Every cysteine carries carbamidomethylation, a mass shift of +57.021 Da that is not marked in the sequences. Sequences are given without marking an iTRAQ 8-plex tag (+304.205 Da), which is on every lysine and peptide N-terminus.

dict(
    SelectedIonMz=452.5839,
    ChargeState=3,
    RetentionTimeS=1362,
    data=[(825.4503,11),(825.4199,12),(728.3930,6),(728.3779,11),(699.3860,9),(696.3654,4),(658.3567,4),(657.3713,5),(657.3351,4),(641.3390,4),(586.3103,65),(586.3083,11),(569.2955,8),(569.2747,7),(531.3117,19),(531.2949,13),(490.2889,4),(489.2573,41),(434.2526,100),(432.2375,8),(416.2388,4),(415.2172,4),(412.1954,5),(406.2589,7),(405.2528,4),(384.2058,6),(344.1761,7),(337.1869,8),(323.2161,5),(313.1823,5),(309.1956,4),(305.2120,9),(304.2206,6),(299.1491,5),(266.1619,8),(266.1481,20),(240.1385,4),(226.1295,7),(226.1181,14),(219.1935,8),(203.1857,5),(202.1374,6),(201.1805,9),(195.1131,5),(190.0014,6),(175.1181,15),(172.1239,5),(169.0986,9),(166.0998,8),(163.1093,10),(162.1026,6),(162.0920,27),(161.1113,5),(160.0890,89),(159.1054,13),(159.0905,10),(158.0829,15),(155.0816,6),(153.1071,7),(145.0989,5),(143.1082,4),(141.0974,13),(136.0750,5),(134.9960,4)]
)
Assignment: EPPAAPGAWR (confidence 0.99)
Modified residues: only the fixed ones | Calculated mass: 1354.7300 Da | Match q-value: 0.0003 | Protein match: Protein-lysine 6-oxidase (Lox, P28301) | Organism: Mus musculus | Neutral mass: 1354.730 Da | Order not fixed by the main ion series: A8-W9
Assignments: 155.0816 -> internal PG | 159.0905 -> imm(W) | 169.0986 -> internal PA | 175.1181 -> y1 | 195.1131 -> internal PP | 226.1181 -> internal APG | 266.1481 -> internal PPA | 305.2120 -> tag ion | 337.1869 -> internal PPAA | 344.1761 -> y2-17 | 406.2589 -> a1 | 412.1954 -> internal PGAW | 432.2375 -> y3 | 434.2526 -> b1 | 489.2573 -> y4 | 531.3117 -> b2 | 569.2747 -> y5-17 | 586.3103 -> y5 | 657.3351 -> y6 | 699.3860 -> b4 | 728.3779 -> y7 | 825.4503 -> y8

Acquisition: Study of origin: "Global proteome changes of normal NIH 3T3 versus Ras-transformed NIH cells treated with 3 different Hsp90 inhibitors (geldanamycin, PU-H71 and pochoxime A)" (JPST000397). Organism(s): Mus musculus. Proteins were cut into peptides with trypsin. The spectra were recorded on TripleTOF 5600.